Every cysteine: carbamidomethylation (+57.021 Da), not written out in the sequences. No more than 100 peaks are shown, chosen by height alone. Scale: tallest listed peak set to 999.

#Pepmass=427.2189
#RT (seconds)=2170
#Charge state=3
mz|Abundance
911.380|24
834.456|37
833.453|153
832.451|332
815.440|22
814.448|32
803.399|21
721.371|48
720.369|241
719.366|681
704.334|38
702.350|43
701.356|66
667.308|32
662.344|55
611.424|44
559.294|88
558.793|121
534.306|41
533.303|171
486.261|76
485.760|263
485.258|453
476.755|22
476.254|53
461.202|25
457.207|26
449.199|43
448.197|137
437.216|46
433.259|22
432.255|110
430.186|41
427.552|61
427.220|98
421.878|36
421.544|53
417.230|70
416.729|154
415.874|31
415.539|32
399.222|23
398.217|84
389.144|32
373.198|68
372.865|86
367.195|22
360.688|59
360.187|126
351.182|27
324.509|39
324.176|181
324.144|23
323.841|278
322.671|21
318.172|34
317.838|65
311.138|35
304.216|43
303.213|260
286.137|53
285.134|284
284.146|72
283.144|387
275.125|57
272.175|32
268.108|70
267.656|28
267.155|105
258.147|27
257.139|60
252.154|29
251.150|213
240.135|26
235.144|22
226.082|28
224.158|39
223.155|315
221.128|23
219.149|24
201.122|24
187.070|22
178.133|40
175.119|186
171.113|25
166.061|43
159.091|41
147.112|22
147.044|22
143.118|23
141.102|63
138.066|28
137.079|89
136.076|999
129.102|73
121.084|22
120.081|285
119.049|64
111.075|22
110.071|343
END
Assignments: 175.119 -> y1 +R | 303.213 -> y2 +K | 432.255 -> y3 +E | 533.303 -> y4 +T | 267.155 -> y4²⁺ | 662.344 -> y5 +E | 719.366 -> y6 +G | 360.187 -> y6²⁺ | 832.451 -> y7 +I | 416.729 -> y7²⁺ | 485.258 -> y8²⁺ +H | 323.841 -> y8³⁺ | 558.793 -> y9²⁺ +F | 372.865 -> y9³⁺ | 311.138 -> b2 +YF | 448.197 -> b3 +H | 258.147 -> y4-H2O²⁺ | 322.671 -> y5-H2O²⁺ | 701.356 -> y6-H2O | 351.182 -> y6-H2O²⁺ | 476.254 -> y8-H2O²⁺ | 430.186 -> b3-H2O | 283.144 -> a2 | 421.544 -> prec-NH3³⁺ | 427.220 -> prec³⁺ | 143.118 -> IG-CO internal | 171.113 -> IG internal | 187.070 -> GE internal | 223.155 -> HI-CO internal | 251.150 -> HI internal | 257.139 -> FH-CO internal | 285.134 -> FH internal | 398.217 -> FHI internal | 437.216 -> HIGE internal | 110.071 -> H immonium | 120.081 -> F immonium | 136.076 -> Y immonium | 111.075 -> H immonium iso1 | 121.084 -> F immonium iso1 | 137.079 -> Y immonium iso1 | 224.158 -> HI-CO internal iso1 | 252.154 -> HI internal iso1 | 267.656 -> y4²⁺ iso1 | 284.146 -> a2 iso1 | 286.137 -> FH internal iso1 | 304.216 -> y2 iso1 | 324.176 -> y8³⁺ iso1 | 324.509 -> y8³⁺ iso2 | 360.688 -> y6²⁺ iso1 | 373.198 -> y9³⁺ iso1 | 399.222 -> FHI internal iso1 | 417.230 -> y7²⁺ iso1 | 421.878 -> prec-NH3³⁺ iso1 | 427.552 -> prec³⁺ iso1 | 433.259 -> y3 iso1 | 449.199 -> b3 iso1 | 476.755 -> y8-H2O²⁺ iso1 | 485.760 -> y8²⁺ iso1 | 486.261 -> y8²⁺ iso2 | 534.306 -> y4 iso1 | 559.294 -> y9²⁺ iso1 | 720.369 -> y6 iso1 | 721.371 -> y6 iso2 | 833.453 -> y7 iso1 | 834.456 -> y7 iso2
First choice: YFHIGETEKR - firm
Molecular formula: C58H86N16O17
Monoisotopic mass: 1278.6357 Da
Bond coverage: 9 of 9
From protein: Transmembrane emp24 domain-containing protein 4 (TMED4, Q7Z7H5)
Taxon: Homo sapiens
Residues the ladder does not order: none

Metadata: Taxonomy: Homo sapiens. Fragmentation = HCD.